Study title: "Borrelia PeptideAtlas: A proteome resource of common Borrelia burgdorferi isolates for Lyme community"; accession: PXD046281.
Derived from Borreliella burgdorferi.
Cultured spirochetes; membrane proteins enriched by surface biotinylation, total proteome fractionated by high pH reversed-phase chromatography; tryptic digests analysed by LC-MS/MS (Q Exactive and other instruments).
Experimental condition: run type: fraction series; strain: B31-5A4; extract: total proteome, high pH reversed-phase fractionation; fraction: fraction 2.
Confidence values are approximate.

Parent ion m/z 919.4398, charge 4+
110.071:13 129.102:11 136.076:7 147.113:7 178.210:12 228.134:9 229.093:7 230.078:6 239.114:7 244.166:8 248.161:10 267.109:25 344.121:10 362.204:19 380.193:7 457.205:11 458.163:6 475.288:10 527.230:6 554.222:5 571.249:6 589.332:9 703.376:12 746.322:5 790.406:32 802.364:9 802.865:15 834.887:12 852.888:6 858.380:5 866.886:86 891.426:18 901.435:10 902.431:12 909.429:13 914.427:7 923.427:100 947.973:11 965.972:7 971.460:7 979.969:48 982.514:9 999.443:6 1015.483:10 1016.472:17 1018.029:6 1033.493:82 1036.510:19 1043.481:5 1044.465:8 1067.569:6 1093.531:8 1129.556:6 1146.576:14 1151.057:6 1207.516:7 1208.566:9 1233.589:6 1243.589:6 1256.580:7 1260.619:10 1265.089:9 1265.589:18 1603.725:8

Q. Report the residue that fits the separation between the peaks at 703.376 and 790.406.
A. A gap of 87.030 fits serine (S), residue mass 87.032.

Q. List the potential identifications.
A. HELM(ox)STNNEDRFLEIILNNDNINESNNLNTK
Probability correct: 99%
Other contenders: none

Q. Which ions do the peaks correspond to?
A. immonium H 110.071 | y1-18 129.102 | y1 147.113 | int LN 228.134 | int NN 229.093 | int ND 230.078 | a2 239.114 | y2 248.161 | b2 267.109 | int NND 344.121 | y3 362.204 | b3 380.193 | int LNND 457.205 | int NNDN 458.163 | y4 475.288 | b4 527.230 | y5 589.332 | y6 703.376 | y7 790.406 | b13^2+ 802.364 | b13^2+ isotope 802.865 | b14-17^2+ 858.380 | b14^2+ 866.886 | y8-18 901.435 | y8-17 902.431 | b15-18^2+ 914.427 | b15^2+ 923.427 | b16-17^2+ 971.460 | b16^2+ 979.969 | y9-18 1015.483 | y9-17 1016.472 | y9 1033.493 | b17^2+ 1036.510 | b18^2+ 1093.531 | y10-17 1129.556 | y10 1146.576 | y11-17 1243.589 | b21-17^2+ 1256.580 | y11 1260.619 | b21^2+ 1265.089 | b21^2+ isotope 1265.589 | b13 1603.725

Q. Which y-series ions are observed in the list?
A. y1, y2, y3, y4, y5, y6, y7, y9, y10 and y11.